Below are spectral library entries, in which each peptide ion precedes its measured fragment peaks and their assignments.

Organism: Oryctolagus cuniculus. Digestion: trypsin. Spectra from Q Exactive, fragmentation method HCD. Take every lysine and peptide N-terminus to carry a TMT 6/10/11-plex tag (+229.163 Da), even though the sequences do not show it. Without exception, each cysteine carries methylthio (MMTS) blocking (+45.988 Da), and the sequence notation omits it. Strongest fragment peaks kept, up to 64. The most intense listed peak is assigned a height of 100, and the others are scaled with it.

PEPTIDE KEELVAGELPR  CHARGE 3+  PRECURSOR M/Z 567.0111
mz[102.055] = 23.51 (immonium E)
mz[110.072] = 33.76
mz[112.087] = 22.14 (immonium R-NH3)
mz[115.087] = 11.51
mz[136.076] = 12.21
mz[140.082] = 18.29
mz[147.740] = 8.73
mz[154.062] = 7.48
mz[158.092] = 15.58 (y1-NH3)
mz[173.149] = 10.32
mz[175.119] = 56.16 (y1)
mz[189.521] = 9.09
mz[230.170] = 75.28 (whole tag)
mz[255.145] = 73.08 (y2-NH3)
mz[272.172] = 27.05 (y2)
mz[291.515] = 11.60
mz[344.741] = 21.90
mz[358.739] = 16.28 (b2(2+))
mz[376.276] = 19.08
mz[380.212] = 11.19
mz[381.613] = 9.90
mz[385.256] = 26.01 (y3)
mz[409.262] = 40.55
mz[423.261] = 100.00 (b3(2+))
mz[465.804] = 44.53
mz[479.802] = 46.68 (b4(2+))
mz[515.339] = 15.75
mz[516.155] = 9.31
mz[529.337] = 41.60 (b5(2+))
mz[564.854] = 35.10 (b6(2+))
mz[571.319] = 14.63 (y5)
mz[593.365] = 46.38 (b7(2+))
mz[611.371] = 17.66
mz[642.355] = 37.73 (y6)
mz[643.887] = 30.84
mz[657.885] = 39.79 (b8(2+))
mz[741.424] = 15.40 (y7)
mz[771.448] = 24.31
mz[771.946] = 46.38
mz[772.453] = 94.06
mz[790.121] = 12.25
mz[1159.653] = 12.66
mz[1268.474] = 11.28
mz[1305.227] = 11.29
mz[1331.298] = 12.20
mz[1386.763] = 13.24
mz[1388.775] = 18.29
Conf.: very strong

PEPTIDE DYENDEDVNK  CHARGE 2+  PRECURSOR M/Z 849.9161
mz[118.695] = 5.30
mz[120.074] = 5.58
mz[124.312] = 4.66
mz[138.188] = 5.30
mz[188.160] = 7.21
mz[230.170] = 100.00 (whole tag)
mz[243.091] = 5.46
mz[247.197] = 7.22
mz[273.212] = 10.16
mz[345.197] = 41.76 (b1)
mz[350.392] = 6.24
mz[376.275] = 23.00 (y1)
mz[430.585] = 6.42
mz[480.264] = 7.69 (a2)
mz[490.317] = 23.58 (y2)
mz[508.259] = 13.18 (b2)
mz[520.263] = 5.80
mz[589.388] = 30.12 (y3)
mz[637.302] = 20.55 (b3)
mz[645.552] = 8.54
mz[662.278] = 7.37
mz[771.354] = 6.85
mz[790.089] = 8.20
mz[833.457] = 11.57 (y5)
mz[841.401] = 8.61 (prec-NH3(2+))
mz[866.373] = 38.63 (b5)
mz[896.352] = 6.74
mz[1038.438] = 7.96
mz[1050.249] = 6.97
mz[1062.523] = 11.53 (y7)
mz[1110.438] = 36.98 (b7)
mz[1155.265] = 7.32
mz[1295.776] = 8.05
mz[1342.151] = 8.96
mz[1443.557] = 6.90
mz[1541.696] = 13.12
mz[1542.680] = 10.76
Conf.: very strong

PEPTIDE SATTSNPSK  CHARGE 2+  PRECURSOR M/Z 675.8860
mz[132.626] = 2.21
mz[155.126] = 2.09
mz[158.136] = 2.10
mz[173.150] = 5.76
mz[175.156] = 6.15
mz[176.160] = 6.80
mz[186.153] = 5.70
mz[188.160] = 11.74
mz[202.083] = 1.87 (int(SN))
mz[229.167] = 3.22
mz[230.170] = 100.00 (whole tag)
mz[289.208] = 10.39 (a1)
mz[317.202] = 32.71 (b1)
mz[330.270] = 2.31
mz[343.163] = 1.98
mz[360.244] = 14.44 (a2)
mz[370.229] = 1.86 (b2-H2O)
mz[376.275] = 30.33 (y1)
mz[388.239] = 25.05 (b2)
mz[402.236] = 2.94
mz[403.235] = 3.30
mz[405.244] = 3.29
mz[445.261] = 3.71
mz[445.295] = 2.09 (y2-H2O)
mz[461.291] = 7.48 (a3)
mz[463.307] = 8.91 (y2)
mz[473.292] = 2.58
mz[489.286] = 22.64 (b3)
mz[517.283] = 2.09
mz[546.307] = 4.28
mz[560.360] = 68.20 (y3)
mz[562.340] = 3.18 (a4)
mz[572.323] = 4.01 (b4-H2O)
mz[590.335] = 18.35 (b4)
mz[649.371] = 4.57
mz[653.873] = 5.72
mz[657.375] = 3.57 (y4-NH3)
mz[659.356] = 7.26 (b5-H2O)
mz[660.878] = 5.12
mz[666.879] = 11.17 (prec-H2O(2+))
mz[667.376] = 14.12 (prec-NH3(2+))
mz[694.386] = 2.40
mz[745.401] = 2.44
mz[746.389] = 2.44
mz[761.436] = 15.52 (y5)
mz[763.415] = 13.17 (a6)
mz[773.401] = 10.46 (b6-H2O)
mz[774.393] = 2.59
mz[790.140] = 2.49
mz[791.410] = 35.52 (b6)
mz[862.484] = 8.75 (y6)
mz[888.462] = 2.46 (b7)
mz[947.500] = 2.69
mz[963.528] = 7.08 (y7)
mz[993.504] = 4.35
mz[1034.572] = 7.60 (y8)
mz[1121.598] = 6.19
mz[1135.605] = 2.05
mz[1150.612] = 2.90
mz[1157.594] = 2.08
mz[1175.624] = 3.78
mz[1176.617] = 6.24
mz[1192.634] = 8.74
mz[1193.638] = 27.24
Conf.: very strong

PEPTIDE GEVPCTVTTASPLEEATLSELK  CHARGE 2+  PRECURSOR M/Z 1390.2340
mz[173.150] = 2.08
mz[176.159] = 2.38
mz[183.149] = 4.62 (int(PL-CO))
mz[188.160] = 3.81
mz[211.144] = 2.42 (int(PL))
mz[230.170] = 39.14 (whole tag)
mz[247.057] = 4.44 (int(PC))
mz[287.191] = 10.89 (b1)
mz[330.093] = 3.96 (int(PCT-H2O))
mz[330.271] = 2.12
mz[340.186] = 5.18 (int(PLE))
mz[348.104] = 9.39 (int(PCT))
mz[376.275] = 30.66 (y1)
mz[388.239] = 19.41 (a2)
mz[416.234] = 100.00 (b2)
mz[419.178] = 2.49
mz[429.162] = 3.48
mz[447.174] = 3.35 (int(VPCT))
mz[469.228] = 5.25 (int(PLEE))
mz[487.307] = 37.94 (a3)
mz[489.359] = 22.67 (y2)
mz[515.302] = 68.51 (b3)
mz[530.208] = 3.31
mz[556.259] = 2.36
mz[573.279] = 3.65
mz[609.298] = 2.96
mz[612.354] = 5.57 (b4)
mz[613.251] = 2.11
mz[618.402] = 10.98 (y3)
mz[623.301] = 3.34
mz[641.314] = 2.51 (int(PLEEAT))
mz[702.291] = 2.22
mz[705.433] = 23.18 (y4)
mz[710.331] = 2.27
mz[733.355] = 2.46 (a5)
mz[761.351] = 6.56 (b5)
mz[818.369] = 2.83
mz[818.517] = 14.32 (y5)
mz[834.407] = 6.97 (a6)
mz[844.388] = 4.17 (b6-H2O)
mz[862.399] = 16.27 (b6)
mz[917.439] = 2.25
mz[919.565] = 9.58 (y6)
mz[933.471] = 6.00 (a7)
mz[943.455] = 3.31 (b7-H2O)
mz[961.469] = 11.19 (b7)
mz[990.603] = 10.07 (y7)
mz[1062.511] = 7.40 (b8)
mz[1119.533] = 3.42
mz[1119.646] = 5.52 (y8)
mz[1145.554] = 6.70 (b9-H2O)
mz[1163.559] = 3.34 (b9)
mz[1216.584] = 4.03 (b10-H2O)
mz[1234.602] = 7.66 (b10)
mz[1248.682] = 6.00 (y9)
mz[1293.637] = 2.85 (a11)
mz[1321.636] = 10.27 (b11)
mz[1440.806] = 2.77 (y11-H2O)
mz[1458.825] = 14.39 (y11)
mz[1545.860] = 9.87 (y12)
mz[1616.876] = 6.29
mz[1717.926] = 4.64 (y14)
mz[1818.979] = 6.76 (y15)
mz[2265.134] = 2.97 (y19)
Conf.: very strong

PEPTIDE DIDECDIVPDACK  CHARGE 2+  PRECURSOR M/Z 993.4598
mz[104.053] = 3.37
mz[107.371] = 3.26
mz[107.375] = 5.07
mz[110.072] = 19.79
mz[120.081] = 7.31
mz[173.149] = 6.39
mz[175.119] = 4.28
mz[175.156] = 3.64
mz[186.153] = 6.69
mz[188.160] = 5.66
mz[213.087] = 3.80 (int(PD))
mz[228.789] = 3.67
mz[229.166] = 3.23
mz[230.170] = 78.09 (whole tag)
mz[245.077] = 3.59 (int(DE))
mz[247.197] = 3.86
mz[248.181] = 6.79
mz[254.149] = 5.18
mz[273.212] = 15.36
mz[284.124] = 7.80 (int(PDA))
mz[345.197] = 57.17 (b1)
mz[376.276] = 24.24 (y1)
mz[430.287] = 12.10 (a2)
mz[458.281] = 11.89 (b2)
mz[509.099] = 6.49 (int(DECD))
mz[511.251] = 3.66
mz[525.272] = 14.54 (y2)
mz[557.384] = 3.43
mz[573.307] = 46.71 (b3)
mz[595.306] = 3.24
mz[596.309] = 44.41 (y3)
mz[616.349] = 4.27
mz[622.187] = 3.09
mz[629.359] = 3.44
mz[653.273] = 5.81
mz[674.357] = 7.12 (a4)
mz[702.351] = 17.63 (b4)
mz[711.335] = 5.12 (y4)
mz[808.389] = 73.00 (y5)
mz[823.352] = 5.46 (a5)
mz[835.475] = 10.82
mz[851.346] = 3.57 (b5)
mz[869.363] = 3.37
mz[894.389] = 4.14
mz[905.423] = 3.64
mz[907.457] = 10.51 (y6)
mz[923.374] = 2.99
mz[948.355] = 3.04 (b6-H2O)
mz[966.374] = 100.00 (b6)
mz[966.473] = 5.19
mz[1019.596] = 10.49
mz[1020.545] = 7.76 (y7)
mz[1051.464] = 4.24 (a7)
mz[1078.457] = 4.44
mz[1079.459] = 33.61 (b7)
mz[1178.528] = 28.03 (b8)
mz[1390.613] = 3.45 (b10)
mz[1391.608] = 5.10 (b10 isotope)
mz[1683.407] = 3.99
mz[1766.366] = 3.05
mz[1829.756] = 4.31
mz[1831.769] = 4.28
mz[1860.706] = 3.01
mz[2029.046] = 3.12
Conf.: very strong